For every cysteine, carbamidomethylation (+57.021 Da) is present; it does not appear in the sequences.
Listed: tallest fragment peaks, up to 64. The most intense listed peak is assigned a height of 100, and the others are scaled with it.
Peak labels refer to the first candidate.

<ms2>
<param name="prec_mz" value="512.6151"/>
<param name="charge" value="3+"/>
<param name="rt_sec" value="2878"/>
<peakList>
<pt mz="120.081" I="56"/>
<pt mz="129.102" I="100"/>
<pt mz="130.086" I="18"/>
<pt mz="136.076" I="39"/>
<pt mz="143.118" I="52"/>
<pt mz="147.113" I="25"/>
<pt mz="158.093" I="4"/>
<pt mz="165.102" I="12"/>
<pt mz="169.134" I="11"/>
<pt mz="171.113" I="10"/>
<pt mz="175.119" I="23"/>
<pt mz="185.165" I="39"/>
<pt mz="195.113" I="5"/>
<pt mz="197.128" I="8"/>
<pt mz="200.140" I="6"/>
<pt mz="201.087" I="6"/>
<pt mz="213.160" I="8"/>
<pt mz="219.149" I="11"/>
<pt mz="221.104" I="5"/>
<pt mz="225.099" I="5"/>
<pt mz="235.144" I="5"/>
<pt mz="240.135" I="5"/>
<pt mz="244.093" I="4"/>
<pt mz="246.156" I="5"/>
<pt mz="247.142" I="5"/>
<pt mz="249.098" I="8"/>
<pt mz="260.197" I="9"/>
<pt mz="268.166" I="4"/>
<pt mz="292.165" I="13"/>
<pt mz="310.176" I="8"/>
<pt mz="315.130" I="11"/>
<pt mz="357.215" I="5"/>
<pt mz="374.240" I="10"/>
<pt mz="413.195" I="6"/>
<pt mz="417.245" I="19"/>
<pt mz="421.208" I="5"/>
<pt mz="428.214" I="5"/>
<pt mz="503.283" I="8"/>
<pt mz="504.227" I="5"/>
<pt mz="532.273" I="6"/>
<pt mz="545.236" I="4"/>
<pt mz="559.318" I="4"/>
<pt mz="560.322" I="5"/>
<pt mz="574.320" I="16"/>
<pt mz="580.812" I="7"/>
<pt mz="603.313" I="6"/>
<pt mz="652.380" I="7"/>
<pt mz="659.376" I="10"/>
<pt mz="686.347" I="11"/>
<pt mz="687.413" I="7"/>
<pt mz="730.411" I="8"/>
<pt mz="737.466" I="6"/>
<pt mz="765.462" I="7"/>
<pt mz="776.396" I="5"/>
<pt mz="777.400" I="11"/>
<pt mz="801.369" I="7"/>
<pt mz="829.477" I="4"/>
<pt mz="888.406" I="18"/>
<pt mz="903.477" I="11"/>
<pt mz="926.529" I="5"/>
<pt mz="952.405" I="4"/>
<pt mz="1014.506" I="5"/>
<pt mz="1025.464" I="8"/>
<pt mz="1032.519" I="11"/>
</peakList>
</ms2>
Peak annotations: y1-H2O+ = 129.102 | y1-NH3+ = 130.086 | immonium Y = 136.076 | y1+ = 147.113 | a2+ = 185.165 | b2+ = 213.160 | y2+ = 260.197 | internal AEN = 315.130 | y3-NH3+ = 357.215 | y3+ = 374.240 | internal YKE = 421.208 | internal LAEN = 428.214 | y4+ = 503.283 | y5+ = 574.320 | y10++ = 580.812 | y8+ = 903.477 | y9-H2O+ = 1014.506 | y9+ = 1032.519
Rank 1: IVYKESELAENLK
Estimated probability: 0.99
Other possibilities: none close
Mods: none
Formula: C69H114N16O23
Calculated monoisotopic mass: 1534.8243 Da
Explained intensity: 43%
Bonds covered: 9 of 12
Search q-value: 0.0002
Precursor neutral mass: 1534.823 Da
Residues whose order the peaks leave open: I1-V2, S6-L8

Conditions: The origin of the sample is Treponema denticola ATCC 35405. Sample details: strain: ATCC 35405. Proteins were cut into peptides with trypsin. Recorded on Q Exactive.